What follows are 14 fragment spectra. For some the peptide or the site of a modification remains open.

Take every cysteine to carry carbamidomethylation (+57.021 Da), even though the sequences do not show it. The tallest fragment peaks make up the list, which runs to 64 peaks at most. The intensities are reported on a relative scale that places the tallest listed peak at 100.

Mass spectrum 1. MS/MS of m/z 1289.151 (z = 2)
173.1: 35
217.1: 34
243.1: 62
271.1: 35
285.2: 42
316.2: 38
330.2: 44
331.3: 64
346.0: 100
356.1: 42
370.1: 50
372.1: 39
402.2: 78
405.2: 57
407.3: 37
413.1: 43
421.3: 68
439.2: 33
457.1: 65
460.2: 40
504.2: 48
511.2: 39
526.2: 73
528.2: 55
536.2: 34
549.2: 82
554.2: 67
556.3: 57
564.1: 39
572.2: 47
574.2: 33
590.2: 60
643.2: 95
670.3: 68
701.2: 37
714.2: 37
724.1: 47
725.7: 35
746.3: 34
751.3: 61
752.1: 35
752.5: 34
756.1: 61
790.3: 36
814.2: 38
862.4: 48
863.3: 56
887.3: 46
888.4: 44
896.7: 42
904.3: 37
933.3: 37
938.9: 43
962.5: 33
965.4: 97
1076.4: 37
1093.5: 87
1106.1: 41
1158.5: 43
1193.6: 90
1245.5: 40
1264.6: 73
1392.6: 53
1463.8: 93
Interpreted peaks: 331.3: y_3, 402.2: y_4, 549.2: y_5, 751.3: y_7, 965.4: y_9, 1093.5: y_10, 938.9: y_18^2, 243.1: b_2, 356.1: b_3, 572.2: b_5, 701.2: b_6, 554.2: b_5-18, 752.1: y_7 13C
Top hit: EIISEEEDAVAQAVQTLSDFAALK
Probability correct: 0.90
Mods: none
Elemental formula: C112H181N27O42
From protein: Uncharacterized protein (Tery_0655, Q118I0)
Organism: Trichodesmium erythraeum
Measured neutral mass: 2576.287 Da

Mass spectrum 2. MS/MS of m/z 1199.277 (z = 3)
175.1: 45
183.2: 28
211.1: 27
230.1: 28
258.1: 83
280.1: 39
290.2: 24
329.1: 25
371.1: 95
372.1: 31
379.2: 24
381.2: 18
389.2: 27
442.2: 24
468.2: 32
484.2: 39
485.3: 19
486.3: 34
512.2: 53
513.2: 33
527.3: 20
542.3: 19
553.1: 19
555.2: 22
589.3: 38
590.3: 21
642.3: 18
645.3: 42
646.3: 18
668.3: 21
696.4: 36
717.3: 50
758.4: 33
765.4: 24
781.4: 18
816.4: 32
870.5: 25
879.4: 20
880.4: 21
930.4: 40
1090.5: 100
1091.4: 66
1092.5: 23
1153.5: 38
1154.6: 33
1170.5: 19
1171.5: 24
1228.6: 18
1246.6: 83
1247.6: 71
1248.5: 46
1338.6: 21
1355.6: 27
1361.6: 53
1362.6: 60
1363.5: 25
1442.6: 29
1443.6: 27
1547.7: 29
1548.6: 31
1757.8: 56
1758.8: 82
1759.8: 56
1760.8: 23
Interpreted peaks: 175.1: y_1, 290.2: y_2, 389.2: y_3, 589.3: y_5, 717.3: y_6, 816.4: y_7, 930.4: y_8, 1090.5: y_9, 1246.6: y_11, 1361.6: y_12, 1547.7: y_13, 1757.8: y_15, 879.4: y_15^2, 486.3: b_5, 696.4: b_7, 1171.5: b_12, 1355.6: b_14, 1228.6: y_11-18, 381.2: b_4-18, 468.2: b_5-18, 765.4: b_8-18, 1153.5: b_12-18, 1338.6: b_14-17, 258.1: a_3, 555.2: a_6, 668.3: a_7, 1091.4: y_9 13C, 1154.6: b_12-18 13C, 1247.6: y_11 13C, 1548.6: y_13 13C
Top hit: SPTLSPISVDSSIAPCLLPLWDGVCNVQSLVDR
Probability correct: 0.99
Mods: only the fixed ones
Elemental formula: C157H255N41O51S2
From protein: Methyltransferase type 11 (Tery_2390, Q112G6)
Organism: Trichodesmium erythraeum
Measured neutral mass: 3594.809 Da

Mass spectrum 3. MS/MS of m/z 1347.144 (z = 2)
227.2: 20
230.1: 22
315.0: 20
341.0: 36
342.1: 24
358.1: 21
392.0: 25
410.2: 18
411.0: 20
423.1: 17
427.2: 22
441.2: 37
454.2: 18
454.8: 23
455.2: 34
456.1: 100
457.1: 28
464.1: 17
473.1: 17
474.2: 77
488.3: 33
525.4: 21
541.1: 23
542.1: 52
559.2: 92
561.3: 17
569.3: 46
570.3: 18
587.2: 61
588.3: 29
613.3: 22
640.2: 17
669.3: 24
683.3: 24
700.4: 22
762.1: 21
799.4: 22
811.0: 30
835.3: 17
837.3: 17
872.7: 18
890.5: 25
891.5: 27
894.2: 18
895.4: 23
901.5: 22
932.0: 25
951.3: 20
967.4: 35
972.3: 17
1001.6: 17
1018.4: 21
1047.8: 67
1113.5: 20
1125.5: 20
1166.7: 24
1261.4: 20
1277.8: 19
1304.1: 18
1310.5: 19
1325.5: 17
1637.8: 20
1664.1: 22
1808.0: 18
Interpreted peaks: 890.5: y_8, 1018.4: y_9, 587.2: b_5, 227.2: b_2-18, 341.0: b_3-18, 456.1: b_4-18, 569.3: b_5-18, 683.3: b_6-17, 559.2: a_5, 1113.5: a_10, 474.2: b_4 or y_4, 700.4: b_6 or y_6-18, 588.3: b_5 13C
Top hit: EDNDLIIDVNQDGSFQTAEDLTLK
Probability correct: 0.60
Measured neutral mass: 2692.273 Da

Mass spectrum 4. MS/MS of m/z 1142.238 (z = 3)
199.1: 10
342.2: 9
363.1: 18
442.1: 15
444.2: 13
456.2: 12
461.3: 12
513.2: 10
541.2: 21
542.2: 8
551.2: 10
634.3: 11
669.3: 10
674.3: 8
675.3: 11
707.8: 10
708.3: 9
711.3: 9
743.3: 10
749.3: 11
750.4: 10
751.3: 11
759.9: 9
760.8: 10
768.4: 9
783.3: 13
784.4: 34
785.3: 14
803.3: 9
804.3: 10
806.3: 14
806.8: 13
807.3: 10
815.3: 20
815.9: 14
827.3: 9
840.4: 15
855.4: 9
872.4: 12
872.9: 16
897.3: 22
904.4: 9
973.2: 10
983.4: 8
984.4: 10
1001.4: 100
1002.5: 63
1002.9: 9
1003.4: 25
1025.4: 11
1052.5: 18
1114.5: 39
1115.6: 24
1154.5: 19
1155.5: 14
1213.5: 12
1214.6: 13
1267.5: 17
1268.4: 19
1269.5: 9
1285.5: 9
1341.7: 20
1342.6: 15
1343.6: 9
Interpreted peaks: 461.3: y_4, 674.3: y_6, 803.3: y_7, 904.4: y_8, 1001.4: y_9, 1114.5: y_10, 1213.5: y_11, 1341.7: y_13, 442.1: b_5, 749.3: b_8, 1025.4: b_10, 513.2: b_10^2, 1154.5: b_11, 1267.5: b_12, 634.3: b_12^2, 707.8: b_13^2, 751.3: b_14^2, 815.3: b_15^2, 872.4: b_16^2, 983.4: y_9-18, 984.4: y_9-17, 551.2: a_6, 1002.5: y_9 13C, 1115.6: y_10 13C, 1155.5: b_11 13C, 1342.6: y_13 13C
Top hit: VSAPSHGIM(ox)EEIM(ox)SQLIDIGAVIPTENVQDAK
Probability correct: 0.99
Mods: oxidation on M9 and oxidation on M13
Elemental formula: C146H242N38O52S2
From protein: ornithine cyclodeaminase (Tery_4659, Q10VU6)
Organism: Trichodesmium erythraeum
Measured neutral mass: 3423.692 Da

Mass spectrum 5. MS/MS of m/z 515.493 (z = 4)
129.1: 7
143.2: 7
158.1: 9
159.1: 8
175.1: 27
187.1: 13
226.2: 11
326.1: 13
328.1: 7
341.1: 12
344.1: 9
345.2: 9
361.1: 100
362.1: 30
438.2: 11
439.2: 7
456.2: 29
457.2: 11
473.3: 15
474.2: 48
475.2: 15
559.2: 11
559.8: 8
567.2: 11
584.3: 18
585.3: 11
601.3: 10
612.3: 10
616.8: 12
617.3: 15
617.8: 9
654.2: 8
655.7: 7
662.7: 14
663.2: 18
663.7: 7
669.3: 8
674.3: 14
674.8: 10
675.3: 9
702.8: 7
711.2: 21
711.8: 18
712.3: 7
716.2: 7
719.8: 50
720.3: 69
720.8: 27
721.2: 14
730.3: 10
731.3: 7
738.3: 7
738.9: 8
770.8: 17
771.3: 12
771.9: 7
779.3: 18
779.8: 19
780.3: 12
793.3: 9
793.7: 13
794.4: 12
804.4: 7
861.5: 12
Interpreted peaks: 175.1: y_1, 361.1: y_3, 474.2: y_4, 559.2: y_9^2, 617.3: y_10^2, 674.3: y_11^2, 738.3: y_12^2, 226.2: b_2, 341.1: b_3, 456.2: b_4, 584.3: b_5, 663.2: b_11^2, 720.3: b_12^2, 344.1: y_3-17, 438.2: b_4-18, 567.2: b_5-17 or b_14^3, 793.3: b_13^2 or y_13-18^2, 362.1: y_3 13C, 475.2: y_4 13C
Top hit: KPDDQQDDRPENFLGER
Probability correct: 0.99
Mods: none
Elemental formula: C85H131N27O33
From protein: Uncharacterized protein (Tery_4120, Q10X96)
Organism: Trichodesmium erythraeum
Measured neutral mass: 2057.943 Da

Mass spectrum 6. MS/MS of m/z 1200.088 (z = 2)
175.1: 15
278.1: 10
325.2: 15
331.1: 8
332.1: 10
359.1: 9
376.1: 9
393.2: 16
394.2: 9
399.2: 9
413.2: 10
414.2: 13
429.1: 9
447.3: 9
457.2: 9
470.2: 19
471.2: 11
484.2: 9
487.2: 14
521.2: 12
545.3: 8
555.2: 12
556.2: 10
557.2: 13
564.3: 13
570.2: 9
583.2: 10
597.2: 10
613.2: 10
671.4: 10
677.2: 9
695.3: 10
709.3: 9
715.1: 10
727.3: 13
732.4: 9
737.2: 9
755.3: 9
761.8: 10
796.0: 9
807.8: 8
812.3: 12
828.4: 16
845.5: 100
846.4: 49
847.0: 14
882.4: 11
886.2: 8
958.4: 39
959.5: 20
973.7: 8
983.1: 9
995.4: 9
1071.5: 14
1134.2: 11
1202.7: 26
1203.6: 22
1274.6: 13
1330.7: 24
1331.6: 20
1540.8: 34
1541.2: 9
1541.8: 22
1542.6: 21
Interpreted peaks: 175.1: y_1, 521.2: y_4, 845.5: y_7, 958.4: y_8, 1071.5: y_9, 1202.7: y_10, 1330.7: y_12, 1540.8: y_14, 414.2: b_3, 828.4: y_7-17, 846.4: y_7 13C, 959.5: y_8 13C, 1203.6: y_10 13C, 1331.6: y_12 13C
Top hit: SYYNDESPLGAMIIPNIFQAR
Probability correct: 0.90
Mods: none
Elemental formula: C108H163N27O33S
From protein: RNAse R (Tery_1511, Q115M8)
Organism: Trichodesmium erythraeum
Measured neutral mass: 2398.161 Da

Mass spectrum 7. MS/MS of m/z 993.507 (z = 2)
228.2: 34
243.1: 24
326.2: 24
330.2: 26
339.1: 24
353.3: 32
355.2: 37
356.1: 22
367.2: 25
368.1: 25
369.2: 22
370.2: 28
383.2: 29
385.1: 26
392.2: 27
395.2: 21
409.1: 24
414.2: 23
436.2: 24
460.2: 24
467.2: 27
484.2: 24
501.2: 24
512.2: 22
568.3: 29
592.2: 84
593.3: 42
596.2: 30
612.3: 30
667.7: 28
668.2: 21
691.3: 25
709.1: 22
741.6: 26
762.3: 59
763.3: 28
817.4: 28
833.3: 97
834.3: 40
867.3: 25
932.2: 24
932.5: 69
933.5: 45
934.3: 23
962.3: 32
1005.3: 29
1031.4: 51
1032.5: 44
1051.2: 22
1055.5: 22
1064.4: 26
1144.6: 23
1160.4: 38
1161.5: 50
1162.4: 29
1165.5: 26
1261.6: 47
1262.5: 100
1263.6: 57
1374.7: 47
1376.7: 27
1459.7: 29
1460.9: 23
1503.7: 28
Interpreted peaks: 392.2: y_3, 592.2: y_5, 762.3: y_7, 833.3: y_8, 932.5: y_9, 1031.4: y_10, 1160.4: y_11, 1261.6: y_12, 1374.7: y_13, 228.2: b_2, 356.1: b_3, 484.2: b_4, 612.3: b_5, 339.1: b_3-17, 467.2: b_4-17, 1376.7: b_13-18, 593.3: y_5 13C, 763.3: y_7 13C, 834.3: y_8 13C, 933.5: y_9 13C
Top hit: LNQQQLTEVVAGIAEGCR
Probability correct: 0.99
Mods: only the fixed ones
Elemental formula: C82H140N26O29S
From protein: Phosphoribosylformylglycinamidine cyclo-ligase (purM, Q110U7)
Organism: Trichodesmium erythraeum
Measured neutral mass: 1984.999 Da

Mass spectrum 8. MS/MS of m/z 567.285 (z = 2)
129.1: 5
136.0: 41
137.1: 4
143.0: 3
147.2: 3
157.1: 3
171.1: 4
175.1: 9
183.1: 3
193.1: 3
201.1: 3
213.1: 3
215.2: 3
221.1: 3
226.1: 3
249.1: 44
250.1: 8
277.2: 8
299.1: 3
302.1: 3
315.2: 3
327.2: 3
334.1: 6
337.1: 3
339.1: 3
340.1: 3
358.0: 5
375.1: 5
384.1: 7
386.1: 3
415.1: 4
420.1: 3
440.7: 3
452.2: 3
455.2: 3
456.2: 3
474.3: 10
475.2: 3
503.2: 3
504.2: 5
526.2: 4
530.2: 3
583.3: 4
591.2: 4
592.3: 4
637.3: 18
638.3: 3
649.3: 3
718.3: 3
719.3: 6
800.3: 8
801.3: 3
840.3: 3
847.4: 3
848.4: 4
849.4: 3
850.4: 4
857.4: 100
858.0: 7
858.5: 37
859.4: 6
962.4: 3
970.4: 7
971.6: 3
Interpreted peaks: 175.1: y_1, 375.1: y_3, 474.3: y_4, 637.3: y_5, 800.3: y_6, 857.4: y_7, 970.4: y_8, 277.2: b_2, 334.1: b_3, 157.1: y_1-18, 249.1: a_2, 475.2: y_4 13C, 638.3: y_5 13C, 801.3: y_6 13C, 971.6: y_8 13C
Top hit: YIGYYVAER
Probability correct: 0.99
Mods: none
Elemental formula: C54H76N12O15
From protein: Glycosyl transferase, family 2 (Tery_3040, Q10ZY3)
Organism: Trichodesmium erythraeum
Measured neutral mass: 1132.555 Da

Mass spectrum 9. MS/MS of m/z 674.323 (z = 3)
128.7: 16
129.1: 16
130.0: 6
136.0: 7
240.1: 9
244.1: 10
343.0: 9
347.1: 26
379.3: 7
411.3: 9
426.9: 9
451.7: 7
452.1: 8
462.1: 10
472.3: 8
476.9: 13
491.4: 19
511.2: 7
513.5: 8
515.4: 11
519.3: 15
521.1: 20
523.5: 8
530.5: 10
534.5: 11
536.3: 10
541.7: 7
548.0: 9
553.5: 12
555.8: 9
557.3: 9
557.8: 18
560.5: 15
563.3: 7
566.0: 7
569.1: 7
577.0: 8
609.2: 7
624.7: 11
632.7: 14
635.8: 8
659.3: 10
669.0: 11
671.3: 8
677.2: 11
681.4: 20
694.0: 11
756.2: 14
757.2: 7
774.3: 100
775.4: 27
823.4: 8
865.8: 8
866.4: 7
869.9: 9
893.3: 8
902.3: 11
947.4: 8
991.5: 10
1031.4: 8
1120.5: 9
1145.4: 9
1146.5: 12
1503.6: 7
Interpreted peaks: 347.1: y_3, 462.1: y_4, 563.3: y_5, 677.2: y_6, 774.3: y_7, 902.3: y_8, 452.1: y_8^2, 1031.4: y_9, 1145.4: y_10, 947.4: y_16^2, 519.3: b_4, 560.5: b_9^2, 624.7: b_10^2, 866.4: b_15^2, 659.3: y_6-18, 756.2: y_7-18, 136.0: Imm-Y, 757.2: y_7-18 13C, 775.4: y_7 13C
Top hit: KYNIDELNEKPNTDGRD
Probability correct: 0.99
Mods: none
Elemental formula: C84H133N25O33
From protein: Sodium symporter small subunit domain-containing protein (Tery_3405, Q10Z18)
Organism: Trichodesmium erythraeum
Measured neutral mass: 2019.947 Da

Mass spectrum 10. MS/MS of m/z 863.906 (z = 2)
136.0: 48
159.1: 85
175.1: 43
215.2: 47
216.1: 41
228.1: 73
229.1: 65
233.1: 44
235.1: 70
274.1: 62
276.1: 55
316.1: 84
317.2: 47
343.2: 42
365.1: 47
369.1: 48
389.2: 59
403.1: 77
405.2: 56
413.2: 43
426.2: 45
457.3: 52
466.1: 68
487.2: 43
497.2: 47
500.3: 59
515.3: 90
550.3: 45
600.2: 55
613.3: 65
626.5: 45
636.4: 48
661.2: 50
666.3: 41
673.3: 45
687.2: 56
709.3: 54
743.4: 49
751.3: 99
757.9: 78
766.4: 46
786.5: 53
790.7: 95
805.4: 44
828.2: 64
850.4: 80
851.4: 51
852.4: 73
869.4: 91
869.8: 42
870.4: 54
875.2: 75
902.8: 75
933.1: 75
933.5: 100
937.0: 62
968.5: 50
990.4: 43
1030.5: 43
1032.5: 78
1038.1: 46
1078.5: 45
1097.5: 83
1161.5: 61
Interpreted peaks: 276.1: y_2, 389.2: y_3, 751.3: y_6, 850.4: y_7, 316.1: b_3, 613.3: y_10^2 or b_5-18, 159.1: Imm-W, 851.4: y_7 13C
Top hit: LDSWEVM(ox)VSM(ox)QLEK
Probability correct: 0.90
Mods: oxidation on M7 and oxidation on M10
Elemental formula: C74H119N17O26S2
From protein: Glycosyl transferase, family 2 (Tery_2525, Q111U4)
Organism: Trichodesmium erythraeum
Measured neutral mass: 1725.797 Da

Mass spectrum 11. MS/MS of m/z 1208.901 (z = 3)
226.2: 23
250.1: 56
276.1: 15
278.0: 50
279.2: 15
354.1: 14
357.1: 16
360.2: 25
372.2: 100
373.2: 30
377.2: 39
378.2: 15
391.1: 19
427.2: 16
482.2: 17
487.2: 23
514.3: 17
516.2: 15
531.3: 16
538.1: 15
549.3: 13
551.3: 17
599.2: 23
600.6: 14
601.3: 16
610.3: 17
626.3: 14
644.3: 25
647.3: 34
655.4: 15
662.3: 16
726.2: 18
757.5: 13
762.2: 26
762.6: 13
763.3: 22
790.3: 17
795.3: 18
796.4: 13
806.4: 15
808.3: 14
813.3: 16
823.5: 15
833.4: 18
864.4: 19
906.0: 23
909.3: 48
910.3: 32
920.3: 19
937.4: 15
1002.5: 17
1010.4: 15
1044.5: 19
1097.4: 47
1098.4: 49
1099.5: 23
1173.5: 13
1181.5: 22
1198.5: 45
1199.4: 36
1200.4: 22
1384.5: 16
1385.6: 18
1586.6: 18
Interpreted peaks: 372.2: y_3, 487.2: y_4, 647.3: y_5, 762.2: y_6, 909.3: y_7, 1010.4: y_8, 1097.4: y_9, 1198.5: y_10, 1384.5: y_11, 757.5: y_12^2, 278.0: b_2, 377.2: b_3, 549.3: b_5, 662.3: b_6, 790.3: b_7, 937.4: b_8, 354.1: y_3-18, 1181.5: y_10-17, 360.2: b_3-17, 531.3: b_5-18, 644.3: b_6-18, 920.3: b_8-17, 823.5: b_15-18^2, 250.1: a_2, 373.2: y_3 13C, 910.3: y_7 13C, 1199.4: y_10 13C, 1385.6: y_11 13C
Top hit: NYVATLQFKPITDGDLTYAEWTSTFDCDPQK
Probability correct: 0.99
Mods: only the fixed ones
Elemental formula: C163H238N38O54S
From protein: Polyketide cyclase/dehydrase (Tery_4407, Q10WH9)
Organism: Trichodesmium erythraeum
Measured neutral mass: 3623.681 Da

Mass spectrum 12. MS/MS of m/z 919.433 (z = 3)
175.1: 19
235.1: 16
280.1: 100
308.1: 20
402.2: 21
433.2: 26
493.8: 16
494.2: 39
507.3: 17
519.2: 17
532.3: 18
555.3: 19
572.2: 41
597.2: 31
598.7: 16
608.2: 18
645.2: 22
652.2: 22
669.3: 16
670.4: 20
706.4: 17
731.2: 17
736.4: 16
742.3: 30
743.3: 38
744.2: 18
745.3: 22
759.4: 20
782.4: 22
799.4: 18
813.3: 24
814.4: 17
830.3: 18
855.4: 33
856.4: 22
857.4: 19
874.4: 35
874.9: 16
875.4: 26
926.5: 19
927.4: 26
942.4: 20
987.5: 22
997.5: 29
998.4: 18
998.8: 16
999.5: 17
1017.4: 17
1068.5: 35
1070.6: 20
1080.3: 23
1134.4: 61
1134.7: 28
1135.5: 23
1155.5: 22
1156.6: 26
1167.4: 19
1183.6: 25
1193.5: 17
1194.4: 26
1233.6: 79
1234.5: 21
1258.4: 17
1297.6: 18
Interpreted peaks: 175.1: y_1, 572.2: y_4, 742.3: y_6, 855.4: y_7, 926.5: y_8, 997.5: y_9, 1068.5: y_10, 1155.5: y_11, 308.1: b_2, 942.4: b_18-18^2, 280.1: a_2, 856.4: y_7 13C, 998.4: y_9 13C
Top hit: CFPETGHPM(ox)DALQTSAAALGLFYSR
Probability correct: 0.90
Mods: oxidation on M9
Elemental formula: C121H182N32O38S2
From protein: Citrate synthase (Tery_1580, Q115G4)
Organism: Trichodesmium erythraeum
Measured neutral mass: 2755.277 Da

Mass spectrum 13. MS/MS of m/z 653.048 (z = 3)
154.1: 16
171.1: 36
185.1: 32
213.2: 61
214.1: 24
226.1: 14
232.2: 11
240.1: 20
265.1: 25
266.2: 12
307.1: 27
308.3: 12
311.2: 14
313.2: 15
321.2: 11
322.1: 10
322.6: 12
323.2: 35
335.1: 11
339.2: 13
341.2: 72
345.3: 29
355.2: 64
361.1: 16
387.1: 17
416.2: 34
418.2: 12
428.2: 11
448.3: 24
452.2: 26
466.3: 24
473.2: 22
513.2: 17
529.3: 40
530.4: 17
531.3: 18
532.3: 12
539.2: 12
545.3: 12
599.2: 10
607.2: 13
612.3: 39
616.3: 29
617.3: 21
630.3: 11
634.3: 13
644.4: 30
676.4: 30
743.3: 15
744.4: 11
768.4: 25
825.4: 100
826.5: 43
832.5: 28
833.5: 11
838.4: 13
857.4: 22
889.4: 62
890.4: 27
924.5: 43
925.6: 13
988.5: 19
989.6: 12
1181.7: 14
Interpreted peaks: 232.2: y_2, 345.3: y_3, 416.2: y_4, 529.3: y_5, 676.4: y_6, 832.5: y_8, 889.4: y_9, 988.5: y_10, 213.2: b_2, 838.4: b_9-18, 185.1: a_2, 530.4: y_5 13C, 833.5: y_8 13C, 890.4: y_9 13C, 989.6: y_10 13C
Top hit: VLIPAAFSGIVGGVM(ox)LALGR
Probability correct: 0.90
Mods: oxidation on M15
Elemental formula: C90H153N23O23S
From protein: Phosphate transport system permease protein (Tery_3538, Q10YP9)
Organism: Trichodesmium erythraeum
Measured neutral mass: 1956.122 Da

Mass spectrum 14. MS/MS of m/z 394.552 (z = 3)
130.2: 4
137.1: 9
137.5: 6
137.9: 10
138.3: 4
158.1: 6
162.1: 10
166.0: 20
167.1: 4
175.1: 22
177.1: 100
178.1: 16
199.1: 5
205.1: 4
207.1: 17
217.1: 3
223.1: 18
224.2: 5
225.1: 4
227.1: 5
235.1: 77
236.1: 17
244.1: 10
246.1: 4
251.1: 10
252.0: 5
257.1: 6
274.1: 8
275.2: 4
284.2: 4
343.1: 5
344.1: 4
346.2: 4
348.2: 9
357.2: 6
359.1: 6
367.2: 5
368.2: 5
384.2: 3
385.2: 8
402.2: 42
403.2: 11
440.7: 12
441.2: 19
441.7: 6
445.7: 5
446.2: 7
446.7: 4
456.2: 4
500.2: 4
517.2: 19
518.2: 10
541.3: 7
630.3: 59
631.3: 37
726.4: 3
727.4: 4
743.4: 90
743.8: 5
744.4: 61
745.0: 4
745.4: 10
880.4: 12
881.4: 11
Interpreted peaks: 175.1: y_1, 274.1: y_2, 137.5: y_2^2, 402.2: y_3, 517.2: y_4, 630.3: y_5, 743.4: y_6, 880.4: y_7, 441.2: y_7^2, 205.1: b_2, 384.2: y_3-18, 385.2: y_3-17, 500.2: y_4-17, 726.4: y_6-17, 284.2: b_3-18, 177.1: a_2, 403.2: y_3 13C
Top hit: GFPHLIDQVR
Probability correct: 0.99
Mods: none
Elemental formula: C54H84N16O14
From protein: Cob(I)yrinic acid a,c-diamide adenosyltransferase (Tery_4685, Q10VS5)
Organism: Trichodesmium erythraeum
Measured neutral mass: 1180.634 Da

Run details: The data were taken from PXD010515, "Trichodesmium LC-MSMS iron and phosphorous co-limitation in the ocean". Derived from Trichodesmium erythraeum IMS101. Proteins were subjected to digestion with trypsin. Spectrometer: Orbitrap Fusion. Fragment m/z values are accurate only to about 0.5.